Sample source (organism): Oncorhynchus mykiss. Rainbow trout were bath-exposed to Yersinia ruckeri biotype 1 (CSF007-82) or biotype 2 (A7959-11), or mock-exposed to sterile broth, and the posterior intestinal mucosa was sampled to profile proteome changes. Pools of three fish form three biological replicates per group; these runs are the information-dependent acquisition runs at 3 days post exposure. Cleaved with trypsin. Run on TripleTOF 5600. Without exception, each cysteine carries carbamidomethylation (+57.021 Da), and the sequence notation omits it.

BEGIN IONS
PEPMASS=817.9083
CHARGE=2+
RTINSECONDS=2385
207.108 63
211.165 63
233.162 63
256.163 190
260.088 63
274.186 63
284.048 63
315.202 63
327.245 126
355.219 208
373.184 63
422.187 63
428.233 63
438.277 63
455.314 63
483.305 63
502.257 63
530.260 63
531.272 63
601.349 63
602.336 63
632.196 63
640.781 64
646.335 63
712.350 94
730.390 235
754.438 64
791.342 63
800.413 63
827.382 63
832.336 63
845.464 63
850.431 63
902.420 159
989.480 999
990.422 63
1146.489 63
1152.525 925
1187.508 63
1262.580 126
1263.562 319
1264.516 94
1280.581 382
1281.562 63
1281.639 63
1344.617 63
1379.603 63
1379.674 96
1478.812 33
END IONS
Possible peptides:
  VGVVQYSGDGAQEAVR | 99%
Mods: none | Monoisotopic mass: 1633.8060 Da | Precursor mass error: -2.4 ppm | Cleavages seen: 8 of 15 | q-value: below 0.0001 | Measured neutral mass: 1633.802 Da | Order not shown by the fragments: V1-V3, G8-D9, G10-A11, Q12-A14, V15-R16
Peaks accounted for:
- b3, 256.163
- SGD internal, 260.088
- y2, 274.186
- y5, 602.336
- y7, 730.390
- y9, 902.420
- y10, 989.480
- y11, 1152.525
- y12-H2O, 1262.580
- y12-NH3, 1263.562
- y12, 1280.581
- b14-NH3, 1344.617
- y13, 1379.674